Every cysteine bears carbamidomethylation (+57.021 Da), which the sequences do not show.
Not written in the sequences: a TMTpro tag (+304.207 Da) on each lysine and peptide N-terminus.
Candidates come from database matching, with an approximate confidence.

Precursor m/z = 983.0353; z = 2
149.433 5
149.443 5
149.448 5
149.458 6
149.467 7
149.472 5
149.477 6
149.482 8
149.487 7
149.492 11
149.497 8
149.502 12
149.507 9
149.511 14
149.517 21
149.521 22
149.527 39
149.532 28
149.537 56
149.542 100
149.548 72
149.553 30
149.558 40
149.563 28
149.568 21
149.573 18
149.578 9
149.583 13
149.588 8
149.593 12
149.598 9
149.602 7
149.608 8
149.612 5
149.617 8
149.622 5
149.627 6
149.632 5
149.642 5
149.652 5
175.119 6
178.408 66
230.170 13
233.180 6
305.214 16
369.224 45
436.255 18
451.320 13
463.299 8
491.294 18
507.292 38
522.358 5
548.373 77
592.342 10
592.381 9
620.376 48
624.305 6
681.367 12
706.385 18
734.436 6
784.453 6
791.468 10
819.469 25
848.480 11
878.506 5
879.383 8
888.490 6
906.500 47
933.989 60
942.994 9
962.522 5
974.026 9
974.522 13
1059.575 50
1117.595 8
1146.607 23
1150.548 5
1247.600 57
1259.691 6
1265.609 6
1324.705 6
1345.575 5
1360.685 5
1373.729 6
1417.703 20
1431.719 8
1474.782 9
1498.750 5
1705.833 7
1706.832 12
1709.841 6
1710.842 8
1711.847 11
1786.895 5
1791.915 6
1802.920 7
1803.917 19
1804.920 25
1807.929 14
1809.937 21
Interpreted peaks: 305.214 cleaved tag | 451.320 y_1 | 463.299 a_1 | 491.294 b_1 | 548.373 y_2 | 592.342 b_2 | 706.385 b_3 | 734.436 y_4 | 791.468 a_4 | 819.469 b_4 | 848.480 y_6 | 878.506 a_5 | 888.490 b_5-H2O | 906.500 b_5 | 962.522 y_7 | 974.026 parent-H2O++ | 974.522 parent-NH3++ | 1059.575 y_8 | 1117.595 b_7 | 1146.607 y_9 | 1259.691 y_10 | 1373.729 y_11 | 1417.703 b_11 | 1474.782 y_12
Putative IDs:
* WTNLSPNGGGEPK, 0.99
Molecular formula: C75[13C]14H139N19[15N]4O26
Backbone bonds with an ion: 10 of 12
From protein: Superoxide dismutase [Mn], mitochondrial (SOD2, P04179)
Residues: 102-114
Peptide ends: one end was not made by the enzyme
Order taken from the database: G10-E11

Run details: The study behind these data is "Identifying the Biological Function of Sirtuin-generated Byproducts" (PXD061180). Biological source: Homo sapiens. Recorded for this sample: strain: HCT116; material: cell lysate; extract: soluble fraction after 48-58 °C heat gradient; multiplexed treatments: water control, O-acetyl-ADP-ribose, ADP-ribose, nicotinamide, NAD, AMP (1 mM each). Protease used: trypsin. Precursors were fragmented using HCD; instrument: Orbitrap Fusion Lumos.